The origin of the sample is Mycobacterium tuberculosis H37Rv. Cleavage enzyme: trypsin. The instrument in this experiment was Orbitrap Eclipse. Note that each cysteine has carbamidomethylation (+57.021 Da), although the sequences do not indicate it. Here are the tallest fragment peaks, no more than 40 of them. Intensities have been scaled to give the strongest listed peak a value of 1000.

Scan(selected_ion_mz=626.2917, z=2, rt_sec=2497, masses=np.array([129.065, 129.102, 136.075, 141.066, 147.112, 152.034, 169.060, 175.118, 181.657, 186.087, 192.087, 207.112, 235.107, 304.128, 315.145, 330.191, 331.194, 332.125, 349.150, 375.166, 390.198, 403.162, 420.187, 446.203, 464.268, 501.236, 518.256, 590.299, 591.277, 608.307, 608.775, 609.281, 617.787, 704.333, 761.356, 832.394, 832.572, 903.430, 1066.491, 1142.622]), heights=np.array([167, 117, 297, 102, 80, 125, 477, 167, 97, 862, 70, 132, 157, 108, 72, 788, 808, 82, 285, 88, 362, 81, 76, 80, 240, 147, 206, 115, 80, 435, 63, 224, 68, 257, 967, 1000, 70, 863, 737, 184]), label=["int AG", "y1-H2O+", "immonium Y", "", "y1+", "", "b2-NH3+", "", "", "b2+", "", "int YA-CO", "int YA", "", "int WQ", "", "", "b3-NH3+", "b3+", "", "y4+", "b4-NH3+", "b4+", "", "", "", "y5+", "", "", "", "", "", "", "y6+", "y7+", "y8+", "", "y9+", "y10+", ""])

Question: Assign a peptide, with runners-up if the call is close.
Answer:
* GQYAAGWQGGEK (prob. 99%)

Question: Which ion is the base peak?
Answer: m/z 832.394 is due to y8+, that is, the last 8 residues (AGWQGGEK), charge 1+.

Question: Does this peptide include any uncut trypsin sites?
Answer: It has none.